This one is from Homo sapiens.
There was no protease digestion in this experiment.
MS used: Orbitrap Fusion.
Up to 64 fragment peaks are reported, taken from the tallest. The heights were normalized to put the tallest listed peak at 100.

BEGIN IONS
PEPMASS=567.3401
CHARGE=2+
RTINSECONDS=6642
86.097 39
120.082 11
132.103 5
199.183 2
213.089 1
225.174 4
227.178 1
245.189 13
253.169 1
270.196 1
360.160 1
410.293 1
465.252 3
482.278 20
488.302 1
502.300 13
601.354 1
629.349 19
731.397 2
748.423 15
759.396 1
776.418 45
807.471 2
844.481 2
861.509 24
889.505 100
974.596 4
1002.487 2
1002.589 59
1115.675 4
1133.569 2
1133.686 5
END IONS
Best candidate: RLPDFFLLL
Estimated confidence: 99%
Precursor error: +1.0 ppm
Intensity explained: 92%
Taxon: Homo sapiens
Residues whose order the peaks leave open: R1-L2, P3-D4
Assigned peaks: immonium L/I at 86.097, immonium F at 120.082, y1 at 132.103, internal-PD at 213.089, y2-H2O at 227.178, y2 at 245.189, b2-NH3 at 253.169, b2 at 270.196, internal-PDF at 360.160, b4-NH3 at 465.252, b4 at 482.278, a5 at 601.354, b5 at 629.349, a6 at 748.423, b6-NH3 at 759.396, b6 at 776.418, a7 at 861.509, b7 at 889.505, a8 at 974.596, b8 at 1002.589, parent at 1133.686